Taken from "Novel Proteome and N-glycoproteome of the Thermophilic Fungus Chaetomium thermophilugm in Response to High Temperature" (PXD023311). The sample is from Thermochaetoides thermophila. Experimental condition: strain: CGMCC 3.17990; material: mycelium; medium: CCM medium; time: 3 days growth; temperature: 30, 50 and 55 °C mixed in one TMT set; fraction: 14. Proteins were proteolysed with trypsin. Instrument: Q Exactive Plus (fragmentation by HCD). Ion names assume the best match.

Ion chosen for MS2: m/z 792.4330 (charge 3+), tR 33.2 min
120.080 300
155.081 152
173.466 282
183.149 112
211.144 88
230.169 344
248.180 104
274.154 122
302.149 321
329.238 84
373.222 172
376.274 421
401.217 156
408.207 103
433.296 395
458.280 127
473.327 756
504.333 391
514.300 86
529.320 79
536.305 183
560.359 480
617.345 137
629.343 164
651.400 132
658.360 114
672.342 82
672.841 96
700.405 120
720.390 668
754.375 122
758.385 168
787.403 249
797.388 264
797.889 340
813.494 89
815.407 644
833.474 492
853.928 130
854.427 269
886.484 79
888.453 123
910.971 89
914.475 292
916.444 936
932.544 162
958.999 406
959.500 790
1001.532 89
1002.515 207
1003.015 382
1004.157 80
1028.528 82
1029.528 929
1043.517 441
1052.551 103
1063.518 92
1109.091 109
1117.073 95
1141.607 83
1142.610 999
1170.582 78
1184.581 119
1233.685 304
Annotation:
b8: 1142.610
b6: 916.444
b7: 1029.528
y2: 473.327
y4: 720.390
y5: 833.474
y3: 560.359
y1: 376.274
tag ion: 230.169
internal PGF: 302.149
y9: 1233.685
F immonium: 120.080
b5: 787.403
y6: 932.544
internal PGFV: 401.217
internal PG: 155.081
y9++: 617.345
a6: 888.453
b4: 658.360
internal LP-CO: 183.149
a7: 1001.532
internal LP: 211.144
internal PGFVL: 514.300
b3: 529.320
Interpretation: [TMT6plex]-GIEEEEILPGFVLC[Carbamidomethyl]SPK[TMT6plex] [almost certain, 99%]
Chemical formula: C102[13C]8H177N21[15N]2O32S | Mass error: -3.7 ppm | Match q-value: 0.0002 | Neutral mass: 2374.277 Da | Order not fixed by the main ion series: G1-E3, P9-F11